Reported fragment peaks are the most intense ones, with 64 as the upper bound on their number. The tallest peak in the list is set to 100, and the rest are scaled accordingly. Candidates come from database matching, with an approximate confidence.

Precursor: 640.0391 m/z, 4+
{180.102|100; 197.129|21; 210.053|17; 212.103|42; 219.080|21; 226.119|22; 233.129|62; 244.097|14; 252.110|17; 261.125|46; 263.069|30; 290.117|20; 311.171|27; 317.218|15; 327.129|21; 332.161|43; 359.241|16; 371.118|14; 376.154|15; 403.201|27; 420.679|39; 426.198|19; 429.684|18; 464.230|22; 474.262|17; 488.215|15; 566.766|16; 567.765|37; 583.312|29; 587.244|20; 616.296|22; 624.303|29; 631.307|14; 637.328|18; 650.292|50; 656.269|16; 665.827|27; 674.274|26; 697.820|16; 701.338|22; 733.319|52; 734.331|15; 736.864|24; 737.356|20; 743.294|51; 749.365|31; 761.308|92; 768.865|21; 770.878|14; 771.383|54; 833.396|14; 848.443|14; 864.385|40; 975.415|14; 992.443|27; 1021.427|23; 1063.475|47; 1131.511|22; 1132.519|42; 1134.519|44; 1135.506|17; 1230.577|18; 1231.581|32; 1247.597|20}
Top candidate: ADRDESSPYAAM[+15.9949]LAAQDVADR[+0.9840]C[+57.0215]K (65%); else something else (35%)
Fragment assignments: {"internal AM[+15.9949]": 219.080, "internal PY-CO": 233.129, "internal PY": 261.125, "y(2)-NH3": 290.117, "internal PYA": 332.161, "internal PYAA": 403.201, "b(8)-H2O++": 420.679, "b(8)++": 429.684, "y(3)": 464.230, "y(8)-NH3++": 488.215, "y(10)++": 567.765, "b(5)": 587.244, "y(11)++": 624.303, "y(5)": 650.292, "b(6)-H2O": 656.269, "y(12)-CH4SO++": 665.827, "b(6)": 674.274, "y(12)++": 697.820, "y(14)-CH4SO++": 736.864, "b(7)-H2O": 743.294, "y(6)": 749.365, "b(7)": 761.308, "y(14)++": 768.865, "y(7)": 864.385, "y(8)-NH3": 975.415, "y(8)": 992.443, "b(9)": 1021.427, "y(9)": 1063.475, "y(10)": 1134.519, "y(11)-NH3": 1230.577, "y(11)": 1247.597}

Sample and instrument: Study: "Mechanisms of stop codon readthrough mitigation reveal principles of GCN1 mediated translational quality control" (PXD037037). Species listed for the study: Caenorhabditis elegans and Homo sapiens. Cleaved with trypsin. Data were collected with HCD fragmentation on Q Exactive HF.